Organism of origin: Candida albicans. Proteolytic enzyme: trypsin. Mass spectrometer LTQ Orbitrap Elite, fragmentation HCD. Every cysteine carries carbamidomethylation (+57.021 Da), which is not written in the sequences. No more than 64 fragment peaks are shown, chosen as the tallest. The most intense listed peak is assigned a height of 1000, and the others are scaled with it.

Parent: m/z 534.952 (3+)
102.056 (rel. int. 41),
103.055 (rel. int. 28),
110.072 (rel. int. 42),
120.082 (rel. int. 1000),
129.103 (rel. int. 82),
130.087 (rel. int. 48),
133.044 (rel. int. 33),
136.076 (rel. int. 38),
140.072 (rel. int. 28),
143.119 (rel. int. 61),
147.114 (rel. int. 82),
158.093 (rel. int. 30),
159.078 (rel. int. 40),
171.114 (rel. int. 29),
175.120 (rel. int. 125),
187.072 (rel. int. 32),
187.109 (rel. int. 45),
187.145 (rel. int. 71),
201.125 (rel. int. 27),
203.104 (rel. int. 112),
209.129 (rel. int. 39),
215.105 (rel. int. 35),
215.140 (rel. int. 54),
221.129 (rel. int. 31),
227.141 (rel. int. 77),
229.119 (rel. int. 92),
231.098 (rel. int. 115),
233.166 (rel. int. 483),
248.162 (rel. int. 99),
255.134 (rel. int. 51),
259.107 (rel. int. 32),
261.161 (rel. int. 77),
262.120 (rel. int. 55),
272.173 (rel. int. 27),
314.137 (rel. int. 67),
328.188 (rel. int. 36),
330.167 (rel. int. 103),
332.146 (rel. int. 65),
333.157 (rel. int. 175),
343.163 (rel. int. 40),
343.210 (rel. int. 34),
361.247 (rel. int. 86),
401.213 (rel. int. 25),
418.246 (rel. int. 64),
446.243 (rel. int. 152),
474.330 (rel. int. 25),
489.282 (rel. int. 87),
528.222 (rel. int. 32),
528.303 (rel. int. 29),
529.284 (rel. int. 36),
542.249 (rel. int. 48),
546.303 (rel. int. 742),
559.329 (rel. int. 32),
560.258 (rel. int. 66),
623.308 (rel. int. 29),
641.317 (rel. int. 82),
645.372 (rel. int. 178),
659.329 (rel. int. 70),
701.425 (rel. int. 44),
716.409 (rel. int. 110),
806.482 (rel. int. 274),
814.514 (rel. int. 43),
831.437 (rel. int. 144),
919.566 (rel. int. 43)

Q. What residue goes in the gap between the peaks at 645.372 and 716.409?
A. A gap of 71.037 fits alanine (A), residue mass 71.037.

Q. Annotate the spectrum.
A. [(175.120, "y1"), (489.282, "y4"), (546.303, "y5"), (645.372, "y6"), (716.409, "y7"), (831.437, "y8"), (231.098, "b2"), (332.146, "b3"), (560.258, "b5"), (659.329, "b6"), (158.093, "y1-NH3"), (314.137, "b3-H2O"), (542.249, "b5-H2O"), (641.317, "b6-H2O"), (203.104, "a2"), (259.107, "internal-GSN"), (328.188, "internal-IDV"), (330.167, "internal-TID"), (343.163, "internal-DAVG"), (102.056, "imm E")]

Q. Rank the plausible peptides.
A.
  TETIDVLDAVGSNIR	99%

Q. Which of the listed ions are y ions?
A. y1, y4, y5, y6, y7 and y8.